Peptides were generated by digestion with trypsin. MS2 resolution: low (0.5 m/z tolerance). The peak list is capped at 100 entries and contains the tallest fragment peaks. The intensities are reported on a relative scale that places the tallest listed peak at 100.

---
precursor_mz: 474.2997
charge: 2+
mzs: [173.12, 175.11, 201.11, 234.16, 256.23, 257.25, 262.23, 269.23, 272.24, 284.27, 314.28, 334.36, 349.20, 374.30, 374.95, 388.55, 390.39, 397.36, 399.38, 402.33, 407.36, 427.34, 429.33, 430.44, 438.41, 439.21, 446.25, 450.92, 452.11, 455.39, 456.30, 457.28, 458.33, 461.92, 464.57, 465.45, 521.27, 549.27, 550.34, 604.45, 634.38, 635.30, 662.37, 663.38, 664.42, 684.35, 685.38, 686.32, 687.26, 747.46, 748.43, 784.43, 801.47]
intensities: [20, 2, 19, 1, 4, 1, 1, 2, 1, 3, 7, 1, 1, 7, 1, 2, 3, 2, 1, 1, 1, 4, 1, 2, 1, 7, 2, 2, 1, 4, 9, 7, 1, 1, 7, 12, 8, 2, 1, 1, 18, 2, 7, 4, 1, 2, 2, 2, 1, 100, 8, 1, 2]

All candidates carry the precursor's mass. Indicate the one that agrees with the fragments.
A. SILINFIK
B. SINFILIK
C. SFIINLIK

SILINFIK, candidate A.

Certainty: 90%
Alternative assignments: SLLLNFLK - 10%
Marked peaks, taking the likeliest candidate: 747.46 [y6]; 173.12 [a2]; 201.11 [b2]; 634.38 [y5]; 465.45 [p-18^2]; 521.27 [y4]; 748.43 [y6 isotope]; 374.30 [y6^2]; 314.28 [b3]; 427.34 [b4]; 635.30 [y5 isotope]